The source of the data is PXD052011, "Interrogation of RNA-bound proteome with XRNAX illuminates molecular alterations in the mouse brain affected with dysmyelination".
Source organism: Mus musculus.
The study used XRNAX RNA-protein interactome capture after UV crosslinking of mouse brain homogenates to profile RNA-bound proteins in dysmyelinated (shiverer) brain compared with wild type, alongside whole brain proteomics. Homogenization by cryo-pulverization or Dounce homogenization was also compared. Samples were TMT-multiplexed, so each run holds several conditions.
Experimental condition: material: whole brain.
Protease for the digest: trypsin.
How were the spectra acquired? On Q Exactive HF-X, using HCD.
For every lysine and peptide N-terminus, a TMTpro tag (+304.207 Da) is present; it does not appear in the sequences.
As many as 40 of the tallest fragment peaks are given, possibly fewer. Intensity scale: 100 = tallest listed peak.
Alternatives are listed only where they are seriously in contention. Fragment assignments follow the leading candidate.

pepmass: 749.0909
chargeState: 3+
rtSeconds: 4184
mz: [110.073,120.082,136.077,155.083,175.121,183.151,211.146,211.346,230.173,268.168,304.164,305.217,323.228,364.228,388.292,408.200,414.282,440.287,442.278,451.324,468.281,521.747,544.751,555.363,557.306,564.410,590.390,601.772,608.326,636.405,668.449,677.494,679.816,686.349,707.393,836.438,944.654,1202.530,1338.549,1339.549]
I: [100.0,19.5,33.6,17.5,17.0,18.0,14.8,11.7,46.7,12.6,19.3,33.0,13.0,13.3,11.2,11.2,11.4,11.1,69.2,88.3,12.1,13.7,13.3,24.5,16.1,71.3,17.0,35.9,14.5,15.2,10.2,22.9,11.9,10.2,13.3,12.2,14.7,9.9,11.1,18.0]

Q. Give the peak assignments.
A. H immonium (110.073), y1+ (451.324), y2+ (564.410), b1+ (442.278), b8++ (601.772), intact tag (305.217), y3+ (677.494), int(PL-CO) (183.151), int(GP) (155.083), b2+ (557.306), int(PL) (211.146), y6+ (944.654), b7++ (544.751), int(GPL) (268.168), b10++ (679.816), a1+ (414.282), b4++ (408.200), b3+ (686.349), b8+ (1202.530)

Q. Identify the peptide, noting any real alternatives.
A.
#1 HN(deam)EETGDNVGPLIIK, probability 99%

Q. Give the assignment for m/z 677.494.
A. The signal at m/z 677.494 corresponds to y3+, namely the last 3 residues (IIK), charge 1+.

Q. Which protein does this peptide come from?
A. CDGSH iron-sulfur domain-containing protein 1 (Cisd1, Q91WS0), residues 90 to 104.

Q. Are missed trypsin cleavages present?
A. None present.